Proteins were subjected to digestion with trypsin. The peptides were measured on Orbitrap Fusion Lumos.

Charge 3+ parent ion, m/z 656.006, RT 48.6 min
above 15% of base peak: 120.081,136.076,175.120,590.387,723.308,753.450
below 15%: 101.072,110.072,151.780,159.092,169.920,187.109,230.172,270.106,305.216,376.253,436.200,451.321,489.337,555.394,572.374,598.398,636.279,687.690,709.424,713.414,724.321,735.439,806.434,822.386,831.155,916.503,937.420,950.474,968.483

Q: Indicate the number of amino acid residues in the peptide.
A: Peptide length = 14 residues.

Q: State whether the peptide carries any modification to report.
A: Yes, the peptide has a TMTpro tag on the N-terminus and carbamidomethylation on C12.

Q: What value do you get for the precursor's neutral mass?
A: Neutral mass: 1964.996 Da; formula: (m/z − 1.00728) × 3.

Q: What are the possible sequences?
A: [TMTpro]-AITYYLDVSAEC[Carbamidomethyl]TR (99%)

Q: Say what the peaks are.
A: 136.076 is Y immonium, 590.387 is b(3), 753.450 is b(4), 723.308 is y(6), 175.120 is y(1), 572.374 is b(3)-18, 489.337 is b(2), 376.253 is b(1), 822.386 is y(7), 636.279 is y(5), 735.439 is b(4)-18, 187.109 is internal VS, 436.200 is y(3), 305.216 is tag ion

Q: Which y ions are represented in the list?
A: y1, y3, y5, y6 and y7.